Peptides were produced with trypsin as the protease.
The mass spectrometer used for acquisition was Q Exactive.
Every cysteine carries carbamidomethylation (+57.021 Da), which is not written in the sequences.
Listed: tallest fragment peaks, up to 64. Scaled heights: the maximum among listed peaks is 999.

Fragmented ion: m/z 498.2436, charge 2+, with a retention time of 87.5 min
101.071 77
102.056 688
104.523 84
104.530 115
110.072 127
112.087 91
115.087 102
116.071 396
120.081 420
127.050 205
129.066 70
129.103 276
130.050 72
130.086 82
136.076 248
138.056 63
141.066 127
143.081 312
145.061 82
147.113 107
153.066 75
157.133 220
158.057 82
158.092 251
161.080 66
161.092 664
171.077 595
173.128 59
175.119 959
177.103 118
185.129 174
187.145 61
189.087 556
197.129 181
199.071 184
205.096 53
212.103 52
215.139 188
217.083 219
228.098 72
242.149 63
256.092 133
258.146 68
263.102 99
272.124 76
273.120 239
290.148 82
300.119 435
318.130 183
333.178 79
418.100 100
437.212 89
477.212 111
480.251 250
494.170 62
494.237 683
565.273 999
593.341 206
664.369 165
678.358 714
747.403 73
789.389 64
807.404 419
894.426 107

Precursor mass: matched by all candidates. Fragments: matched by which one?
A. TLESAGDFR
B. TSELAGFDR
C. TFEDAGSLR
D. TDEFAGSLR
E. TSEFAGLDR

The answer is B.

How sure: very high, 99%
Matched peaks: 101.071: AG-CO internal, 102.056: imm. E, 112.087: imm. R-NH3, 120.081: imm. F, 129.066: AG internal, 157.133: LA-CO internal, 158.092: y1-NH3, 161.092: a2, 171.077: b2-H2O, 175.119: y1, 177.103: GF-CO internal, 185.129: LA internal, 189.087: b2, 199.071: SE-H2O internal, 205.096: GF internal, 217.083: SE internal, 242.149: LAG internal, 263.102: FD internal, 273.120: y2-NH3, 290.148: y2, 300.119: b3-H2O, 318.130: b3, 437.212: y3, 477.212: y4-NH3, 494.237: y4, 565.273: y5, 678.358: y6, 789.389: y7-H2O, 807.404: y7, 894.426: y8